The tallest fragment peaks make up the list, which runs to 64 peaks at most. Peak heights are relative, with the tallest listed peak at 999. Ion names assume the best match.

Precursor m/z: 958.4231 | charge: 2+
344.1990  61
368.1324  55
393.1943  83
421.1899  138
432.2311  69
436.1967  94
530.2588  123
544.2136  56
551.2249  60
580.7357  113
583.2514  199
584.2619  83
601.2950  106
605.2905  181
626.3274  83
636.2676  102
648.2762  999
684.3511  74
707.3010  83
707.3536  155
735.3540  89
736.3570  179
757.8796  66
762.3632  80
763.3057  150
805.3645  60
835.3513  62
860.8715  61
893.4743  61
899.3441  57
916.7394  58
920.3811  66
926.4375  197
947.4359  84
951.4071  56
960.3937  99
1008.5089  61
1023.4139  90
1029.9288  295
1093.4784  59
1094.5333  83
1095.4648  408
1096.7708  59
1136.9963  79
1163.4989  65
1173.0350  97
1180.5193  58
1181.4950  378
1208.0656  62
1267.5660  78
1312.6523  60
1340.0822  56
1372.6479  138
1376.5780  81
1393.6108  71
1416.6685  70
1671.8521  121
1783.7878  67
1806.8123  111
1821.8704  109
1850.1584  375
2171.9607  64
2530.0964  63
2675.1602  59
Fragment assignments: 436.1967 [y3+ +TC[+57.0215]R] | 551.2249 [y4+ +N[+0.9840]] | 648.2762 [y5+ +P] | 763.3057 [y6+ +D] | 1181.4950 [y10+] | 421.1899 [b3+ +FLC[+57.0215]] | 735.3540 [b7+] | 1376.5780 [y13-H2O+] | 393.1943 [a3+] | 707.3536 [a7+]
Best candidate: FLC[+57.0215]TGGVSPYADPN[+0.9840]TC[+57.0215]R, probability 0.90
PTMs: carbamidomethylation on C3, deamidation on N14 and carbamidomethylation on C16; Formula: C81H122N22O28S2; Theoretical neutral mass: 1914.8240 Da; Matched intensity: 29%; Taxon: Homo sapiens

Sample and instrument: The analysed material came from Homo sapiens. For digestion, trypsin was used. Spectra from timsTOF Pro. Fragments with a clear isotope pattern were recalculated as singly charged ions.